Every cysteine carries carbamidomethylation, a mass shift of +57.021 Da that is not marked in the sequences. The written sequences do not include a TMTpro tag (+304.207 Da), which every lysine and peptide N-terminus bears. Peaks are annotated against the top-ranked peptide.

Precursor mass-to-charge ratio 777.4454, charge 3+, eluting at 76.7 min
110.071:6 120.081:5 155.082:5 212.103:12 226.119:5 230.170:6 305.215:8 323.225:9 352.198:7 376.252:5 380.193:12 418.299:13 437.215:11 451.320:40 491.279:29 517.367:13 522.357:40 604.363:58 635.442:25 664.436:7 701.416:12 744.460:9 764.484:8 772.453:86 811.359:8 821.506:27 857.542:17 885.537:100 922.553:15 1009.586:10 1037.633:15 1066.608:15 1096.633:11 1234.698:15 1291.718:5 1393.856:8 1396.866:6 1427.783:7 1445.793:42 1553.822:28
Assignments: 155.082 internal PG | 212.103 internal PGG | 226.119 internal GPA | 305.215 tag ion | 376.252 b1 | 380.193 internal PGGPA | 437.215 internal PGGPAG | 451.320 y1 | 491.279 b2 | 522.357 y2 | 604.363 b3 | 635.442 y3 | 701.416 b4 | 744.460 a5 | 764.484 y4 | 772.453 b5 | 821.506 y5 | 857.542 a6 | 885.537 b6 | 922.553 y6 | 1009.586 y7 | 1066.608 y8 | 1096.633 b9 | 1234.698 y10 | 1291.718 y11 | 1427.783 y13-H2O | 1445.793 y13
Shortlist:
#1 ADLPALPGGPAGSTGELAK | 99%
PTMs: only the fixed ones | Mass error: +0.2 ppm | Bonds covered: 16 of 18 | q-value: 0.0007 | Source protein: Endonuclease (Endog, A6JTV7) | Location: 45-63 | Protein's organism: Rattus norvegicus | Precursor neutral mass: 2329.314 Da | Specificity: one end was not made by the enzyme | Order not shown by the fragments: P7-G8, P10-A11

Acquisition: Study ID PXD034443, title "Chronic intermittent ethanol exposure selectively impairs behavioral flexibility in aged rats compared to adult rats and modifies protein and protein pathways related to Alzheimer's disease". Organism: Rattus norvegicus. Experimental condition: material: hippocampus; time: aged (70 weeks old at start); tmt mix: ethanol gavage and water gavage rats; fraction: 2. The digestion used trypsin. Instrument = Q Exactive HF.